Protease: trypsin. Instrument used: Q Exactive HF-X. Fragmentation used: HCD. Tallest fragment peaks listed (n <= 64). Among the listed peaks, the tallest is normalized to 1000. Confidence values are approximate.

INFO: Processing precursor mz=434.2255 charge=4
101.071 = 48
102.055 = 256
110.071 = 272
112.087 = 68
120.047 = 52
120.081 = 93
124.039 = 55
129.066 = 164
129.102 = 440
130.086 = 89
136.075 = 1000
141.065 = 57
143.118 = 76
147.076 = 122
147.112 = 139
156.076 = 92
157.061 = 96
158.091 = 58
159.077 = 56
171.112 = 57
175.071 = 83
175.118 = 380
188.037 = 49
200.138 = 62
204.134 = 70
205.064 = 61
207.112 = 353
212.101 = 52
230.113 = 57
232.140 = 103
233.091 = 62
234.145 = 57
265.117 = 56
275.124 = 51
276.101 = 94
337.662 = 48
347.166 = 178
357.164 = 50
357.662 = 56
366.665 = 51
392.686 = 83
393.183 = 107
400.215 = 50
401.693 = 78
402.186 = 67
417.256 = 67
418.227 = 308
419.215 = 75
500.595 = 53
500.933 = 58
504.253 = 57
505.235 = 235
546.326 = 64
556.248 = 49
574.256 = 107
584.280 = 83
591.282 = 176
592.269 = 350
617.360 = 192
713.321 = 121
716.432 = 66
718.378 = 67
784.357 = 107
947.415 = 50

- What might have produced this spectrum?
  AYNRPSEEAVAKPSSK (confidence 99%)

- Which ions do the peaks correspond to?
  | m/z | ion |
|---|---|
| 102.06 | imm E |
| 112.09 | imm R-NH3 |
| 129.10 | y1-H2O+ |
| 130.09 | y1-NH3+ |
| 136.08 | imm Y |
| 147.11 | y1+ |
| 207.11 | a2+ |
| 234.15 | y2+ |
| 400.22 | y4-H2O+ |
| 418.23 | y4+ |
| 500.60 | y14+++ |
| 500.93 | y14+++ M+1 |
| 546.33 | y5+ |
| 617.36 | y6+ |
| 716.43 | y7+ |
| 947.42 | b8+ |

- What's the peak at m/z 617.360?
  It is y6+ at m/z 617.360: the last 6 residues (AKPSSK), charge 1+.

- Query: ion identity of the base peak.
  Peak m/z 136.075 -> imm Y: the immonium ion of tyrosine.

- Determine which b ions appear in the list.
  b8.